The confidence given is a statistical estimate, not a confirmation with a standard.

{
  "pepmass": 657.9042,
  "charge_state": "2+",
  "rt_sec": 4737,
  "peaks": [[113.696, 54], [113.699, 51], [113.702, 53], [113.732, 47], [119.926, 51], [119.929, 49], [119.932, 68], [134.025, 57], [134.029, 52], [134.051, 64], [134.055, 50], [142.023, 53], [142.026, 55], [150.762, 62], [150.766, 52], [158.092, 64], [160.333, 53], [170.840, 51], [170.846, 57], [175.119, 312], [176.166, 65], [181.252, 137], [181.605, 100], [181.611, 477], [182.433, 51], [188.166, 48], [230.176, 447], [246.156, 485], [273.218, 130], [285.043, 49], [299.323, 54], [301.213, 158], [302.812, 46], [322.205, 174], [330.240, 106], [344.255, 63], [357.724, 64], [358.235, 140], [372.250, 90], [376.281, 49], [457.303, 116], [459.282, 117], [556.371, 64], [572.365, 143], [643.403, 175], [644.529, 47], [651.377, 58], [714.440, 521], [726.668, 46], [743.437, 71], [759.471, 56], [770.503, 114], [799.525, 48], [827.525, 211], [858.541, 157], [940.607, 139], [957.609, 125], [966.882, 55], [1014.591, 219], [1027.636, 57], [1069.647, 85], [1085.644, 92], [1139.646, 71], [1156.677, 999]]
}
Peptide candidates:
  [+229.1629]-AASLAAILEAR	99%
PTMs: a TMT 6/10/11-plex tag on the N-terminus
Elemental formula: C55[13C]4H104N15[15N]O17
Calculated monoisotopic mass: 1313.7870 Da
Explained intensity: 38%
Bonds covered: 10 of 10
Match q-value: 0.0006
Protein: CTP synthase (pyrG, P0A7E7)
Position in protein: 22-32
Taxon: Escherichia coli
Neutral mass: 1313.794 Da
Cleavage: one end was not made by the enzyme
Fragment matches: 175.119 (y1) | 246.156 (y2) | 743.437 (y7) | 1014.591 (y10) | 301.213 (b1) | 372.250 (b2) | 459.282 (b3) | 572.365 (b4) | 643.403 (b5) | 714.440 (b6) | 827.525 (b7) | 940.607 (b8) | 1069.647 (b9) | 158.092 (y1-NH3) | 273.218 (a1) | 344.255 (a2) | 799.525 (a7)

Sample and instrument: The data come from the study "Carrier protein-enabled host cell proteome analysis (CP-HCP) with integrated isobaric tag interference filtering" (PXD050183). Origin (species): Escherichia coli. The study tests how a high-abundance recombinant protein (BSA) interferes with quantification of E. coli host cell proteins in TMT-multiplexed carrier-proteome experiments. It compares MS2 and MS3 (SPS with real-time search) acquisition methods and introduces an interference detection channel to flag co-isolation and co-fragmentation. Sample conditions: strain: DH5-alpha; material: cell lysate digest; medium: LB broth. Protease used: trypsin. Peptides were fragmented with HCD and the spectra were recorded on Orbitrap Fusion.